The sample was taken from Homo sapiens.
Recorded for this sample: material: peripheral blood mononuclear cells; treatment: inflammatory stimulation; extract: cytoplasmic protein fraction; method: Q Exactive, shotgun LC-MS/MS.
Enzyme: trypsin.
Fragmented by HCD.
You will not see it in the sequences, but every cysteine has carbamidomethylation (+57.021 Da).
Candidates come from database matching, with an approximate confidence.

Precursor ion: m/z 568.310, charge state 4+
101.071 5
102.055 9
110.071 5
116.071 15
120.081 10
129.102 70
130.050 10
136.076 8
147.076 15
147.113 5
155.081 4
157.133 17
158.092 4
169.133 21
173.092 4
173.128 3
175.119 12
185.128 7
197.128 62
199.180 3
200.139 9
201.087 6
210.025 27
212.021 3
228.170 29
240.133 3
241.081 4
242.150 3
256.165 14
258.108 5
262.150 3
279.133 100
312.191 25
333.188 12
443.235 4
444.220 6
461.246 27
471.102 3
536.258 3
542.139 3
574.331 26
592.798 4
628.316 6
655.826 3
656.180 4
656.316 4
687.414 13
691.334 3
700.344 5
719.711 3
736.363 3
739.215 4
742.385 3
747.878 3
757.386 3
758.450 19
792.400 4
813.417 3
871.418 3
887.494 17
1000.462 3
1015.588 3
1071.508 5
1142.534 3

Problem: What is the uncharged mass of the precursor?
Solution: 2269.211 Da, where the mass equals 4 times (m/z − 1.00728).

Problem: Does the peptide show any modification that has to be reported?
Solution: No.

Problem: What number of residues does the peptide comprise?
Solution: 20 amino acid residues.

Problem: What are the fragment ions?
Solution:
- 461.246: y4
- 574.331: y5
- 758.450: y7
- 157.133: a2
- 887.494: y8
- 687.414: y6
- 333.188: y3
- 175.119: y1
- 102.055: immonium E
- 185.128: b2
- 628.316: b11^2+
- 444.220: y4-NH3
- 101.071: immonium Q
- 592.798: b10^2+
- 158.092: y1-NH3
- 792.400: b14^2+
- 443.235: y4-H2O
- 719.711: y19^3+
- 747.878: b13-H2O^2+
- 262.150: y2
- 1015.588: y9

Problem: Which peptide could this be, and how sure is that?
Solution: LAKERQEAEEAKEALLQASR [almost certain, 99%]